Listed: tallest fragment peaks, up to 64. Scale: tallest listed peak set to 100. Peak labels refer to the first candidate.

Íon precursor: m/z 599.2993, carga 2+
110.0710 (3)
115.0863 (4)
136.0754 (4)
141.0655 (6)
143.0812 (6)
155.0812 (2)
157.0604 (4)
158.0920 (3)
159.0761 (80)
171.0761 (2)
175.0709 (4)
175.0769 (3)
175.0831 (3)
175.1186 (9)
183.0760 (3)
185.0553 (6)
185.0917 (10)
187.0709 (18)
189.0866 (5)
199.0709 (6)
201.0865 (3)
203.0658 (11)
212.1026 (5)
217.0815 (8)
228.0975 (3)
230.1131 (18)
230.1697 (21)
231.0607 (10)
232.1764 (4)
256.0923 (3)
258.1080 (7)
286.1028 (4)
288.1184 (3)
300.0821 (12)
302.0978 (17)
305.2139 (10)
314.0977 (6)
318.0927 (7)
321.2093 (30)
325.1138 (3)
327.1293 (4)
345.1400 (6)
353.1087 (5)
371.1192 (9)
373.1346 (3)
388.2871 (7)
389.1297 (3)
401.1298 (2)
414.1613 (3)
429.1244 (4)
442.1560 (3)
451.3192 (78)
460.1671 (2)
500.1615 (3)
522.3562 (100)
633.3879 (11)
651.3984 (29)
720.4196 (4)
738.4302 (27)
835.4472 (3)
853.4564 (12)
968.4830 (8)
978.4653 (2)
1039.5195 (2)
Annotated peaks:
y1 +K(tmtpro)	451.3192
y2 +A	522.3562
y3 +E	651.3984
y4 +S	738.4302
y5 +D	853.4564
y6 +D	968.4830
y7 +A	1039.5195
b2 +SA	159.0761
b3 +A	230.1131
b4 +D	345.1400
b5 +D	460.1671
y3-H2O	633.3879
y4-H2O	720.4196
y5-H2O	835.4472
b2-H2O	141.0655
b3-H2O	212.1026
b4-H2O	327.1293
b5-H2O	442.1560
int AA-CO	115.0863
int AA	143.0812
int DS-CO	175.0709
int EA-H2O	183.0760
int DS-H2O	185.0553
int AD	187.0709
int SE-CO	189.0866
int SE-H2O	199.0709
int EA	201.0865
int DS	203.0658
int SE	217.0815
int DD	231.0607
int AAD	258.1080
int SEA	288.1184
int DDS-H2O	300.0821
int ADD	302.0978
int DDS	318.0927
int AADD	373.1346
int ADDS	389.1297
intact tag	305.2139
Candidates:
  SAADDSEAK(tmtpro)	0.99
Modified residues: a TMTpro tag on K9
Chemical formula: C42[13C]7H81N11[15N]2O21
Theoretical neutral mass: 1196.5846 Da
Explained intensity: 78%
Bonds covered: 7 of 8
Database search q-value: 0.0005
Protein match: Nucleoprotein TPR (Tpr, F6ZDS4)
Protein's organism: Mus musculus
Neutral mass: 1196.584 Da

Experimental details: Sample organism: Mus musculus. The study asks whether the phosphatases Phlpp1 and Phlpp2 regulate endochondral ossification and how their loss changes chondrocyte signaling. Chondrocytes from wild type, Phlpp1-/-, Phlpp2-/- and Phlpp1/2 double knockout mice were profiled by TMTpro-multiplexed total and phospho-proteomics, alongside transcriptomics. Proteolysis: trypsin. These spectra were measured on Orbitrap Fusion Lumos.